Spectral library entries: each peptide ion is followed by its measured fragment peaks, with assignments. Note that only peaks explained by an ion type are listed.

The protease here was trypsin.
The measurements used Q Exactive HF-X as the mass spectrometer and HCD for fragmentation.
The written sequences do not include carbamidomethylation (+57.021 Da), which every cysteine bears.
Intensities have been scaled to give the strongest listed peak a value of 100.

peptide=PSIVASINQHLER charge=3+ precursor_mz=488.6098
110.073 16 immonium H
143.120 15 int. VA-CO
157.099 68 a(2)
167.084 43 b(2)-H2O
171.115 20 int. VA
173.131 93 int. SI-CO
175.121 30 y(1)
185.095 98 b(2)
185.167 49 int. IV-CO
201.126 100 int. SI
213.163 28 int. IV
240.138 12 int. VAS-H2O
258.148 17 int. VAS
280.169 39 b(3)-H2O
298.180 37 b(3)
300.196 23 int. SIV
304.165 24 y(2)
369.257 10 a(4)
397.250 12 b(4)
398.712 19 y(6)²⁺
417.251 38 y(3)
455.255 19 y(7)²⁺
490.257 12 y(8)-NH3²⁺
498.771 54 y(8)²⁺
525.283 9 y(9)-H2O²⁺
525.780 13 y(9)-NH3²⁺
534.290 70 y(9)²⁺
554.312 55 y(4)
575.314 12 y(10)-NH3²⁺
583.825 52 y(10)²⁺
640.367 11 y(11)²⁺
682.372 27 y(5)
683.884 14 y(12)²⁺
779.389 11 y(6)-NH3
796.416 76 y(6)
909.500 24 y(7)
996.534 57 y(8)
1067.572 74 y(9)
1166.641 22 y(10)
Match probability: 99%